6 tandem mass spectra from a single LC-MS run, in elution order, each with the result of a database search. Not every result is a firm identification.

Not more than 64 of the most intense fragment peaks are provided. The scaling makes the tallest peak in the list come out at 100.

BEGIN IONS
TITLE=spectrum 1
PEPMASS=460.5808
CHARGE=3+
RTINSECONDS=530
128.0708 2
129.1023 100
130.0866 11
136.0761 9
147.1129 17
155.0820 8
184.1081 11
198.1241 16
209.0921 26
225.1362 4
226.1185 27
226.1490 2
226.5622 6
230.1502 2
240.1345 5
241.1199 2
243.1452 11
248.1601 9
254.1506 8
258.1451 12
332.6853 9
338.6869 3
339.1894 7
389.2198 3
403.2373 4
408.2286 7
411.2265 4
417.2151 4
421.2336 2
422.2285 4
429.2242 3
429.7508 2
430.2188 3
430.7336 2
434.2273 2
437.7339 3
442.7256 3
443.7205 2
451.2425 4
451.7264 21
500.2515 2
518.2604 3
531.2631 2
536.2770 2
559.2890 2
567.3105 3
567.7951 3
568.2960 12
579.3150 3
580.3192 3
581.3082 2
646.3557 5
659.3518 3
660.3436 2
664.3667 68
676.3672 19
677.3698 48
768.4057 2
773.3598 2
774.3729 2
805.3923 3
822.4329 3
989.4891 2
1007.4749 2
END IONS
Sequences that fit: no confident match

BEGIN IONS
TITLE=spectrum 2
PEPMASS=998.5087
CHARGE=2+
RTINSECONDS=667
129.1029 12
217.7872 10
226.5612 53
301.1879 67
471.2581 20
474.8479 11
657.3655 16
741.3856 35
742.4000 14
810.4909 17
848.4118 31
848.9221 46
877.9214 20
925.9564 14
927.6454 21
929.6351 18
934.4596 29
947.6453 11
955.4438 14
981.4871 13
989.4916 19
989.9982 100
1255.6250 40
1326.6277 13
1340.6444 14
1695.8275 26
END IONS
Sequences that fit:
1) KLNDAQAPKEEDNNKPGK (confidence 90%)
Molecular formula: C83H138N26O31
Precursor mass error: +0.4 ppm
Explained intensity: 63%
Backbone bonds with an ion: 6 of 17
Residues whose order the peaks leave open: N3-D4, A5-A7, P8-D12, N13-K15, P16-K18
Identified fragments: 990.00 is p-NH3^2+, 301.19 is y3, 1255.63 is y11, 741.39 is b7, 848.41 is b15^2+, 934.46 is y17^2+, 1695.83 is b15, 471.26 is b4, 877.92 is y16^2+, 989.49 is p-H2O^2+, 657.37 is y6, 925.96 is y17-NH3^2+, 129.10 is y1-H2O

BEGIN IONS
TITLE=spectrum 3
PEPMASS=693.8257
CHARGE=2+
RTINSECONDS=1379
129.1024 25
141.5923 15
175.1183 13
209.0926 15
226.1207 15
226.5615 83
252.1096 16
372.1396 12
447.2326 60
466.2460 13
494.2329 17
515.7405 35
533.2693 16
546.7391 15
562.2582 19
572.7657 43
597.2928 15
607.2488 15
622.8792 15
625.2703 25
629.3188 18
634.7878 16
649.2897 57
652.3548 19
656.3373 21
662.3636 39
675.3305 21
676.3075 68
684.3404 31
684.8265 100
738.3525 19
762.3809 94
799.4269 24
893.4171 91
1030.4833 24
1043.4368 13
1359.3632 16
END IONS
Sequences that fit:
1) ELNHMLSDTGNR (confidence 99%)
Molecular formula: C55H91N19O21S
Precursor mass error: +0.8 ppm
Explained intensity: 53%
Backbone bonds with an ion: 8 of 11
Residues whose order the peaks leave open: E1-L2, T9-N11
Identified fragments: 684.83 is p-H2O^2+, 762.38 is y7, 893.42 is y8, 447.23 is y4, 649.29 is y6, 572.77 is y10^2+, 515.74 is y9^2+, 625.27 is b5, 1030.48 is y9, 562.26 is y5, 738.35 is b6, 494.23 is b4, 252.11 is internal NH, 175.12 is y1

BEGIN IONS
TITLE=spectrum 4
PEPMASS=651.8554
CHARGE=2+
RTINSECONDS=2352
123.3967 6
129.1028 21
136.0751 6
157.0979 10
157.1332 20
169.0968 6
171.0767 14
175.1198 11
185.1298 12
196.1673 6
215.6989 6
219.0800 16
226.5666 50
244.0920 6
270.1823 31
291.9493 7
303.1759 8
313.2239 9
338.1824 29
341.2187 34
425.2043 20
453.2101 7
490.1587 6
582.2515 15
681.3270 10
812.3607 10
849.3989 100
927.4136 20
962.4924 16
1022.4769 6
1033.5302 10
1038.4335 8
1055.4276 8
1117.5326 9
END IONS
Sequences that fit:
1) GVLAIPNYHYR (confidence 90%)
Molecular formula: C61H91N17O15
Precursor mass error: +6.3 ppm
Explained intensity: 60%
Backbone bonds with an ion: 6 of 10
Residues whose order the peaks leave open: G1-V2, P6-H9
Identified fragments: 849.40 is y6, 341.22 is b4, 270.18 is b3, 338.18 is y2, 129.10 is a2, 425.20 is y6^2+, 157.13 is internal LA-CO, 962.49 is y7, 185.13 is internal LA, 175.12 is y1, 1033.53 is y8, 157.10 is b2, 313.22 is a4, 136.08 is imm(Y)

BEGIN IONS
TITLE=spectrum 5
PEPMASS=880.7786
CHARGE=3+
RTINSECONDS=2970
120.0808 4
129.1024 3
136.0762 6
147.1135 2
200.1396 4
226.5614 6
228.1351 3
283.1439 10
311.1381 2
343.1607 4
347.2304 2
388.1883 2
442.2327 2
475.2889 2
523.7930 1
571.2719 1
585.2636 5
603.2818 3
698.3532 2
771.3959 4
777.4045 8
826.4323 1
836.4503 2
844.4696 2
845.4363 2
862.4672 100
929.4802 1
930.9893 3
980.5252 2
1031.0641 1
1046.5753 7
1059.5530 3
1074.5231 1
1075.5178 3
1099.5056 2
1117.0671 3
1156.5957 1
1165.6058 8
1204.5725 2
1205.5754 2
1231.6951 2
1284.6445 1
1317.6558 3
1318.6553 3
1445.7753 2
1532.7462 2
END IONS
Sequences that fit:
1) YFPDGTVTWQVDGKPLTTGIETSK (confidence 90%)
Molecular formula: C120H182N28O39
Precursor mass error: +0.8 ppm
Explained intensity: 32%
Backbone bonds with an ion: 11 of 23
Residues whose order the peaks leave open: Y1-F2, T8-Q10, V11-D12, G13-K14, P15-L16, T17-S23
Identified fragments: 283.14 is a2, 777.40 is y22^3+, 1165.61 is y22^2+, 1046.58 is y10, 136.08 is imm(Y), 343.16 is internal QVD, 120.08 is imm(F), 930.99 is y17^2+, 129.10 is y1-H2O, 1117.07 is y21^2+, 1059.55 is y20^2+, 980.53 is y18^2+, 1231.70 is y12, 836.45 is y8, 147.11 is y1, 1445.78 is y14, 311.14 is b2, 571.27 is internal PDGTVT, 1031.06 is y19^2+, 523.79 is y10^2+, 1156.60 is y22-H2O^2+

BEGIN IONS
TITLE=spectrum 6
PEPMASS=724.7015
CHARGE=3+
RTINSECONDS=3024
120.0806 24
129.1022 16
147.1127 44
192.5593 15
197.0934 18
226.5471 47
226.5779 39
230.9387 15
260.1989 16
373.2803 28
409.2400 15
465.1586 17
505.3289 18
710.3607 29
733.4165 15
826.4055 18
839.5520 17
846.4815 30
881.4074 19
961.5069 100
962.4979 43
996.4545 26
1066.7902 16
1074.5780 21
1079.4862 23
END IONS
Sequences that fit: unknown

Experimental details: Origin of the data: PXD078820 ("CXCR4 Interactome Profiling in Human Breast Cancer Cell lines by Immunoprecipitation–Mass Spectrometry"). Source species: Homo sapiens. The sample: material: breast cancer cells; treatment: IgG control immunoprecipitation. Protease used: trypsin. Run on Q Exactive HF, fragmented with HCD.